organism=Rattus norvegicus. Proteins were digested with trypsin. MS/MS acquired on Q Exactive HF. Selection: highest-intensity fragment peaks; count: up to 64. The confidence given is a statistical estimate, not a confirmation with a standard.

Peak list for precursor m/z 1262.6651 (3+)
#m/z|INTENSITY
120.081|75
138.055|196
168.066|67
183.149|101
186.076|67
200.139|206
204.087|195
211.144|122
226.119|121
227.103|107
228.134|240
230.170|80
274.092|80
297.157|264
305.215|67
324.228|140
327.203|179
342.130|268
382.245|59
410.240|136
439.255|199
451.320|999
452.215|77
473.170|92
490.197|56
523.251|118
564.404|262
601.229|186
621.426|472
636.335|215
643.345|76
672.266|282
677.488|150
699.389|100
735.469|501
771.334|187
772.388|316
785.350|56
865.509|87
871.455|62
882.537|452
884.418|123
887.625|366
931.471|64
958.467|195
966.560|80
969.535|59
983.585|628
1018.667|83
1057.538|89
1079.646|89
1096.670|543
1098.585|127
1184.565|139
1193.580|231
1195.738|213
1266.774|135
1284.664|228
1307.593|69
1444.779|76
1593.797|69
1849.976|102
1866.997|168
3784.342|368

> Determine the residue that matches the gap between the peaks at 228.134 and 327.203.
The distance between the peaks is 99.069, which fits the residue mass of valine (V), 99.068.

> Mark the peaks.
451.320  y1
564.404  y2
621.426  y3
735.469  y4
882.537  y5
983.585  y6
1096.670  y7
1195.738  y8
1266.774  y9
1866.997  y14
228.134  b2
327.203  b3
969.535  b9
1098.585  b10
1284.664  b11
865.509  y5-NH3
966.560  y6-NH3
1079.646  y7-NH3
1849.976  y14-NH3
200.139  a2
183.149  PI-CO internal
211.144  PI internal
226.119  PQ internal
227.103  PE internal
297.157  PQA internal
324.228  PII internal
342.130  PED internal
410.240  PQAL internal
439.255  PIID internal
452.215  PEPQ internal
473.170  PEDM internal
523.251  PEPQA internal
601.229  PEDMQ internal
636.335  PEPQAL internal
643.345  PIIDGF internal
672.266  PEDMQA internal
120.081  Imm-F
305.215  cleaved tag

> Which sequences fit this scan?
NIVPIIDGFEWPEPQALPEDMQAVLTFNGIK(+304.21)
Probability: 0.99